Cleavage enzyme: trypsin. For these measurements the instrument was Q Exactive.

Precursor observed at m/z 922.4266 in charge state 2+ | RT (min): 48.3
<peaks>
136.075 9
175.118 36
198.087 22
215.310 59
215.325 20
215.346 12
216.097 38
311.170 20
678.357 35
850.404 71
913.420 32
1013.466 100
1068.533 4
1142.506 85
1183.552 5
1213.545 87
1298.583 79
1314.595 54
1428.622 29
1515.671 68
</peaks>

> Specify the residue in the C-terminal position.
Arginine, symbol R.

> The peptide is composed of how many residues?
Its length is 17 residues.

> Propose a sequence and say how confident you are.
QSISNTAEYGDYVSGPR (prob. 0.99)

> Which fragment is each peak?
175.118 y1
678.357 y6
850.404 y8
1013.466 y9
1142.506 y10
1213.545 y11
1314.595 y12
216.097 b2
1428.622 b13
198.087 b2-H2O
311.170 b3-H2O
913.420 precursor-H2O++
136.075 immonium Y